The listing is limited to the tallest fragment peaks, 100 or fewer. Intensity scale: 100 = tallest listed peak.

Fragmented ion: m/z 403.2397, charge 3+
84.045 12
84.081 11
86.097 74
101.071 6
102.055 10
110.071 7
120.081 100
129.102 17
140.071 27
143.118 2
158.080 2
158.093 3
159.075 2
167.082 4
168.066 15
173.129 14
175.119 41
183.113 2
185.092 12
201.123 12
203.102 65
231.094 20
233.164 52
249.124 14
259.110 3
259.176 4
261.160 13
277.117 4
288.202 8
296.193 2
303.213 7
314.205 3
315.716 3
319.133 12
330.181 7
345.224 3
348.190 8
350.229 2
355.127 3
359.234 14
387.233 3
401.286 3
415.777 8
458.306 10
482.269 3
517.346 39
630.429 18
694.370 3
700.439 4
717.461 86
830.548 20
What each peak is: 175.12 is y1; 303.21 is y2; 517.35 is y4; 259.18 is y4^2; 630.43 is y5; 315.72 is y5^2; 717.46 is y6; 359.23 is y6^2; 830.55 is y7; 415.78 is y7^2; 231.09 is b2; 158.09 is y1-17; 387.23 is y3-17; 700.44 is y6-17; 350.23 is y6-18^2; 203.10 is a2; 173.13 is int(LS-28); 183.11 is int(LS-18); 201.12 is int(LS); 233.16 is int(FL-28); 249.12 is int(EF-28); 259.11 is int(EF-18); 261.16 is int(FL); 277.12 is int(EF); 314.21 is int(LSL); 330.18 is int(FLS-18); 348.19 is int(FLS); 84.05 is imm. E-18; 84.08 is imm. K-17; 86.10 is imm. L/I; 102.06 is imm. E; 120.08 is imm. F
Candidates: {"TEFLSLLTKR": 0.99}
Modifications: none | Elemental formula: C55H94N14O16 | Monoisotopic mass: 1206.6972 Da | Bonds covered: 7 of 9 | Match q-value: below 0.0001 | Measured neutral mass: 1206.697 Da

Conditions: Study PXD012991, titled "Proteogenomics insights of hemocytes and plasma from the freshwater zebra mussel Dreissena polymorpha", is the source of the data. The sample material stems from Dreissena polymorpha. Protein cleavage by trypsin. MS/MS acquired on Q Exactive.